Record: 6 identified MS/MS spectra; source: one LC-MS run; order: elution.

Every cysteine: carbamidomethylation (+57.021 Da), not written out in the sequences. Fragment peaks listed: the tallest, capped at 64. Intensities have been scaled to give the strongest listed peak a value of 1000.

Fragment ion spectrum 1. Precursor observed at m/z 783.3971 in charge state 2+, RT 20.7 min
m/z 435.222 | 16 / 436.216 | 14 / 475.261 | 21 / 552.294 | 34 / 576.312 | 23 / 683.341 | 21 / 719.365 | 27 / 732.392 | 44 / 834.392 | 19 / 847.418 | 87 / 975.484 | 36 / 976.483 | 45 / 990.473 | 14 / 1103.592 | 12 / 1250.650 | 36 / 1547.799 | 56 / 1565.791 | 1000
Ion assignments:
y4: 475.26
y5 +T: 576.31
y7 +GV: 732.39
y8 +D: 847.42
y9 +Q: 975.48
y10 +K: 1103.59
y10^2: 552.29
y11 +F: 1250.65
y12^2 +D: 683.34
b6: 719.37
b7 +D: 834.39
b9 +GV: 990.47
prec: 1565.79
Sequence: ISDFKQDGVTAQTR, probability 99%
Modified residues: none
Mass error: -3.1 ppm
Explained intensity: 91%
Protein: Peptidase family M1 (SAMN05444388_101750, A0A1M5H924)
Protein's organism: Flavobacterium johnsoniae

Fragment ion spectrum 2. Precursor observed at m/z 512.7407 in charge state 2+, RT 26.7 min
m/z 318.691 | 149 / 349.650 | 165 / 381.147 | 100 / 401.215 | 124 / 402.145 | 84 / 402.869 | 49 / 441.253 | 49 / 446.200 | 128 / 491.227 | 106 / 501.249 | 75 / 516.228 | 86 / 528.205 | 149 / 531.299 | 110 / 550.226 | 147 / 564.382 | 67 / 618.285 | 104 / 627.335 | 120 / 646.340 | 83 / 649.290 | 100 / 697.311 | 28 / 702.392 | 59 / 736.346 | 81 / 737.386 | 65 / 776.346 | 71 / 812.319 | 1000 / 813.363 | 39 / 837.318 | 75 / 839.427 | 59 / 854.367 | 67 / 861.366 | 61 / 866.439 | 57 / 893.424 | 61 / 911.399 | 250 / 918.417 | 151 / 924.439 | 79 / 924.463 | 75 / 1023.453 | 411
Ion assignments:
y4: 550.23
y5 +F: 697.31
y6 +D: 812.32
y7 +V: 911.40
Sequence: IVDFCQDK, probability 99%
Modified residues: only the fixed ones
Mass error: -2.6 ppm
Explained intensity: 30%
Protein: Nicotinate phosphoribosyltransferase (pncB, A0A1M5P343)
Protein's organism: Flavobacterium johnsoniae

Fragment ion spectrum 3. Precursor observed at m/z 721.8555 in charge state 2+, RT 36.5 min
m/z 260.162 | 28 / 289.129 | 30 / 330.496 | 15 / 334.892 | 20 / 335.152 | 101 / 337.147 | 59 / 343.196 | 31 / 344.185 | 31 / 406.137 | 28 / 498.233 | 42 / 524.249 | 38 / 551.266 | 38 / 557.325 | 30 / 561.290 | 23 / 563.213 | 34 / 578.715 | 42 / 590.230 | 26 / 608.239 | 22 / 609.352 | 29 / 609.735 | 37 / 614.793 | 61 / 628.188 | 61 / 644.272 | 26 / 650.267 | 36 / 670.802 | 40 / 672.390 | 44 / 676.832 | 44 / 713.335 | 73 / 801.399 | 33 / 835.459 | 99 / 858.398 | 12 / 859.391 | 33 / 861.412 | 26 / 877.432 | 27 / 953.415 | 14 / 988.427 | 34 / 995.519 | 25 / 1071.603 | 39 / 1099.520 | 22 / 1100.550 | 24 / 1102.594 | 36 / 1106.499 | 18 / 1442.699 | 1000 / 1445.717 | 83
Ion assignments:
y2 +CR: 335.15
y5 +SAD: 608.24
y7 +HL: 858.40
y9 +LQ: 1099.52
y10^2 +E: 614.79
b3 +TIE: 344.19
b7: 835.46
y5-H2O: 590.23
prec-NH3^2: 713.34
Sequence: TIELQHLSADCR, probability 90%
Modified residues: only the fixed ones
Mass error: -1.3 ppm
Explained intensity: 17%

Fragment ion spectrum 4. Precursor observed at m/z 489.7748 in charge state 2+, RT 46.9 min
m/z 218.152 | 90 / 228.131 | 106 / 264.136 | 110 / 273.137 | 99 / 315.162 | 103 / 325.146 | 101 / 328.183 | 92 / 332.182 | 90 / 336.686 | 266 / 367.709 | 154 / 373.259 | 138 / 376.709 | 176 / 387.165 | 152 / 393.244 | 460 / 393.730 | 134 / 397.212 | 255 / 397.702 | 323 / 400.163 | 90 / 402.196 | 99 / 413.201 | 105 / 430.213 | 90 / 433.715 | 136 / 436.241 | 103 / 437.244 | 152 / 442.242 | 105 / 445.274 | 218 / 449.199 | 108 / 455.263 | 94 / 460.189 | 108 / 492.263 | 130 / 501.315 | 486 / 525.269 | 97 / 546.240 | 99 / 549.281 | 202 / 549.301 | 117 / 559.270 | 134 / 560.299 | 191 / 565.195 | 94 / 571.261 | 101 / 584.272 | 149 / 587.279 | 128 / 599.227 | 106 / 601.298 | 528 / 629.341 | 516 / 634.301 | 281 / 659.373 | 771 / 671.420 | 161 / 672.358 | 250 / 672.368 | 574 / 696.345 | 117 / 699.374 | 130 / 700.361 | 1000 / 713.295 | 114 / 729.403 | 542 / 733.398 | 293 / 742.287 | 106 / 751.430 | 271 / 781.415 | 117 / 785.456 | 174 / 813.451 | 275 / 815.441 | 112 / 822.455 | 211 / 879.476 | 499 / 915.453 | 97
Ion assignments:
y3 +FVK: 393.24
y6 +QVM: 751.43
y7 +A: 822.46
y8 +G: 879.48
b3 +VGA: 228.13
b5 +QV: 455.26
b5-H2O: 437.24
Sequence: VGAQVMFVK, probability 90%
Modified residues: none
Mass error: -1.8 ppm
Explained intensity: 13%

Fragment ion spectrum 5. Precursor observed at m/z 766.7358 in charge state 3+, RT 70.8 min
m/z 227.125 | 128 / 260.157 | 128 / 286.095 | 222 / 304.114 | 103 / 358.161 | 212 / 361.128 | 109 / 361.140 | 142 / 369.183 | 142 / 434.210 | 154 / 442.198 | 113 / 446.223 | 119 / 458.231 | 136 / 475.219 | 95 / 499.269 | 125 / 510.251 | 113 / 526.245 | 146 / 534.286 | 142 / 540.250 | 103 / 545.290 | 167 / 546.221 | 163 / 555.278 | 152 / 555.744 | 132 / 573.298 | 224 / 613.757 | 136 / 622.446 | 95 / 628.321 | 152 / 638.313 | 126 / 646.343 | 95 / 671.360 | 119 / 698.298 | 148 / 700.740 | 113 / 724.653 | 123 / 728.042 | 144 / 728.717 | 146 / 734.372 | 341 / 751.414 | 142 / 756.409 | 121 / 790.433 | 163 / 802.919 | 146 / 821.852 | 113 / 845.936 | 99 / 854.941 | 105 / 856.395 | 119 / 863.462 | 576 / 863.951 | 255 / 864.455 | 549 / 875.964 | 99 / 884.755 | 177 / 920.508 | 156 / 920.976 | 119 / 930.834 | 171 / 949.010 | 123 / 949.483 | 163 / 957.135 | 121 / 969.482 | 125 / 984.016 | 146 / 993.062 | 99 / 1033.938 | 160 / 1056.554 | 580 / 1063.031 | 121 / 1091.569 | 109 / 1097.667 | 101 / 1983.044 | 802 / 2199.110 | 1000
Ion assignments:
y8^2: 499.27
y15^2: 863.46
y18 +SGI: 1983.04
y19^2 +E: 1056.55
y20 +S: 2199.11
b6: 573.30
y11-H2O^2: 646.34
y15-NH3^2: 854.94
y20-NH3^2: 1091.57
b5-H2O: 442.20
b6-H2O: 555.28
b17-H2O^2: 875.96
int(SES): 304.11
Sequence: VSESGISSIEAIQELKPYGYK, probability 90%
Modified residues: none
Mass error: +2.8 ppm
Explained intensity: 35%
Protein: Indole-3-glycerol phosphate synthase (trpC, A0A1M5JC63)
Protein's organism: Flavobacterium johnsoniae

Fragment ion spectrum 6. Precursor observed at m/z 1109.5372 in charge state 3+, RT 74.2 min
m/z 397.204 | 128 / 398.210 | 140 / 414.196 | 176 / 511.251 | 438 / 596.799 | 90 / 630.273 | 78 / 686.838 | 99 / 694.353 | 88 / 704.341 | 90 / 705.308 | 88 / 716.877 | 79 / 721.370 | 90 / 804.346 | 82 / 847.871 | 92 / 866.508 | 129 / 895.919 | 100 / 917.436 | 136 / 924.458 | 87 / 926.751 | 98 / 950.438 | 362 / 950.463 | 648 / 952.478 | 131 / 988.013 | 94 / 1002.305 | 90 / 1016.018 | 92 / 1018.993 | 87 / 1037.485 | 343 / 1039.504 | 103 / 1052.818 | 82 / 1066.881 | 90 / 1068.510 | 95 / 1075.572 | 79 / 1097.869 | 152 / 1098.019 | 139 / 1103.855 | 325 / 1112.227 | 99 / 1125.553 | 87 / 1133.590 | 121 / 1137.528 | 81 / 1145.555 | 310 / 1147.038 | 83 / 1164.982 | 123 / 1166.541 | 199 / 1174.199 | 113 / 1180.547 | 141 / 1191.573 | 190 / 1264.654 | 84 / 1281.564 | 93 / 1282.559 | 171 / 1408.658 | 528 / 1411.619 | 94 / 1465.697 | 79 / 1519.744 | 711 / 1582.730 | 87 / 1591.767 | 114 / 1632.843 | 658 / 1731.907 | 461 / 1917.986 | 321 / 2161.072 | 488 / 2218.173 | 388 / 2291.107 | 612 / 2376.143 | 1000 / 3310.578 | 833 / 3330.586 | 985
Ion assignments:
y3 +SYK: 397.20
y4 +N: 511.25
y8: 950.46
y9 +S: 1037.49
y10 +E: 1166.54
y11 +D: 1281.56
y12^2 +Q: 705.31
y15^2 +VDA: 847.87
y19^2: 1068.51
b11: 1191.57
b14 +TNI: 1519.74
b15 +L: 1632.84
b16 +V: 1731.91
b18 +DA: 1917.99
b20 +QD: 2161.07
b21^2 +E: 1145.56
b26^2: 1408.66
b27^2 +N: 1465.70
y16-NH3^2: 895.92
b22-NH3^2: 1180.55
prec-NH3^3: 1103.86
int(VDAQ): 414.20
Sequence: ADLFRPSTAMTTNILVDAQDESPNDLNSYK, probability 90%
Modified residues: none
Mass error: +3.8 ppm
Explained intensity: 46%
Protein: SusC-like TonB-dependent receptor (Fjoh_3127, A5FF77)
Protein's organism: Flavobacterium johnsoniae

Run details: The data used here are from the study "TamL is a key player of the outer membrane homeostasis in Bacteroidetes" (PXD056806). The sample under study is from Flavobacterium johnsoniae. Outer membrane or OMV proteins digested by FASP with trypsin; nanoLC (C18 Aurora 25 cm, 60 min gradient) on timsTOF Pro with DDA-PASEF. Experimental condition: medium: CYE medium. enzyme=trypsin. Acquired on timsTOF Pro.